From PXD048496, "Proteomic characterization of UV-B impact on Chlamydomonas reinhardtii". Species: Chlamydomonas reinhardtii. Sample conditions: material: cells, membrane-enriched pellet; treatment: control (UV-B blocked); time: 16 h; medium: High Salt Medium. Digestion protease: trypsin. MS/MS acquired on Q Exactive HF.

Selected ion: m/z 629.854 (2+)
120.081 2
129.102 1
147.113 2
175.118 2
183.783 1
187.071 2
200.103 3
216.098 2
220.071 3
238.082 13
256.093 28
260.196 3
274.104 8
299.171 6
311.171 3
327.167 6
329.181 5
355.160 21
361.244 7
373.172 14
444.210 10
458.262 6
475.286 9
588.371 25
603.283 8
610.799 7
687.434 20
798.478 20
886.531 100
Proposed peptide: (fo)-ASSVAQVLNTLK (90%)
Modified residues: formylation on the N-terminus | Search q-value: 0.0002 | Protein match: ATP synthase subunit alpha, chloroplastic (atpA, P26526) | Location: 203-214 | Observed mass: 1257.693 Da | Residues the ladder does not order: A1-S2
Peaks accounted for: 147.113 -> y1, 260.196 -> y2, 361.244 -> y3, 475.286 -> y4, 588.371 -> y5, 687.434 -> y6, 886.531 -> y8, 187.071 -> b2, 274.104 -> b3, 373.172 -> b4, 444.210 -> b5, 129.102 -> y1-18, 458.262 -> y4-17, 798.478 -> y7-17, 256.093 -> b3-18, 355.160 -> b4-18, 200.103 -> int AQ, 216.098 -> int NT, 299.171 -> int VAQ, 311.171 -> int LNT-18, 329.181 -> int LNT